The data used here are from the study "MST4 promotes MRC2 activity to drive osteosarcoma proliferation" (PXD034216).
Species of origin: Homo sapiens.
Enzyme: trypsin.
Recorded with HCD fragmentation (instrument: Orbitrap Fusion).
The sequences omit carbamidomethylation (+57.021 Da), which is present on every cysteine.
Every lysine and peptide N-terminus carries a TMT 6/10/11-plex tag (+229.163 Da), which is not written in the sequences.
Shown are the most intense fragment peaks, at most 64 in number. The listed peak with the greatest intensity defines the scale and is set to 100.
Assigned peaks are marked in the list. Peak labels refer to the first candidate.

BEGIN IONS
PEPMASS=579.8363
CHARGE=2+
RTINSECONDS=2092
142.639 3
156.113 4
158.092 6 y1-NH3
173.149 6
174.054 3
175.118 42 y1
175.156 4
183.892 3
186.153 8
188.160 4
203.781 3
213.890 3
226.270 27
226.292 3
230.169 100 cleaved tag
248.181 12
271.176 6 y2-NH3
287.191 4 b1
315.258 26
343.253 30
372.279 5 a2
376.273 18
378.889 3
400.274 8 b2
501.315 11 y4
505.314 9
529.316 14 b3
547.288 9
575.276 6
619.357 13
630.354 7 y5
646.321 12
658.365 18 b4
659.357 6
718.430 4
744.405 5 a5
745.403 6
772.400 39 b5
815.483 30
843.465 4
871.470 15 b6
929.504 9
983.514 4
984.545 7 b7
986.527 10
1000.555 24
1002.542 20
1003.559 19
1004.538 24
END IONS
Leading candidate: GIEENVLR (prob. 99%)
Modifications: only the fixed ones; Formula: C47[13C]4H88N13[15N]O16; Precursor mass error: -2.3 ppm; Explained intensity: 44%; Cleavages seen: 7 of 7; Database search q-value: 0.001; Protein match: Nck-associated protein 5-like (NCKAP5L, Q9HCH0); Neutral mass: 1157.658 Da; Order not shown by the fragments: none